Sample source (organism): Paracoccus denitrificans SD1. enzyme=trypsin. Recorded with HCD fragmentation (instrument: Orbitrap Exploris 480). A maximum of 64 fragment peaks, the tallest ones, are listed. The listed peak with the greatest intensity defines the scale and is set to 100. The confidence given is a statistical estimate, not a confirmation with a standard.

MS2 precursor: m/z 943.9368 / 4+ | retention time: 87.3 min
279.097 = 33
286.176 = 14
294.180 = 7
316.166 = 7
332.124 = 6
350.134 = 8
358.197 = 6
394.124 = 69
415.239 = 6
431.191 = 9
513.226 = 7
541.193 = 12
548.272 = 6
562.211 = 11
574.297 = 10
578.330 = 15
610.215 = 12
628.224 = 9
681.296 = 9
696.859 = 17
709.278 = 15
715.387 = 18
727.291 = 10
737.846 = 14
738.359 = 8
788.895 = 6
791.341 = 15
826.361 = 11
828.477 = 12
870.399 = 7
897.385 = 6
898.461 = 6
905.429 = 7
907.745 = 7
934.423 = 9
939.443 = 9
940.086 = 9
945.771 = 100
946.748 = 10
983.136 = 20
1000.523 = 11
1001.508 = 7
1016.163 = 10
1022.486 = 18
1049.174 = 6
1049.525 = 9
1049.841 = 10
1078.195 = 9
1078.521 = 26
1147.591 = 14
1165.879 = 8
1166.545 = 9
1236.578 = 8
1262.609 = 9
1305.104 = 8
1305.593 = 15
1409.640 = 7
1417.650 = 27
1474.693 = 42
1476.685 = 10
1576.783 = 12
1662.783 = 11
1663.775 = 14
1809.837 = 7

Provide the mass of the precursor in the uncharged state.
3771.718 Da, found by subtracting 1.00728 from the m/z and multiplying the difference by 4.

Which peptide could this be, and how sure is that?
DYDFSVVLPQHNEGQPHFSTPDDFGDLHGNLFK
Conf.: 99%

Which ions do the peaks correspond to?
279.097 b2; 286.176 internal SVV; 294.180 y2; 332.124 internal DFS-H2O; 350.134 internal DFS; 358.197 y6²⁺; 394.124 b3; 541.193 b4; 574.297 y10²⁺; 578.330 y5; 610.215 b5-H2O; 628.224 b5; 709.278 b6-H2O; 715.387 y6; 727.291 b6; 737.846 y13²⁺; 826.361 b7; 828.477 y7; 870.399 y23³⁺; 905.429 y16²⁺; 939.443 b8; 983.136 y26³⁺; 1000.523 y9; 1016.163 y27³⁺; 1022.486 y18²⁺; 1049.174 y28³⁺; 1078.195 y29³⁺; 1078.521 y29³⁺ 13C; 1147.591 y10; 1236.578 y22²⁺; 1262.609 y11; 1305.104 y23²⁺; 1417.650 y25²⁺; 1474.693 y13; 1662.783 y15; 1663.775 y15 13C; 1809.837 y16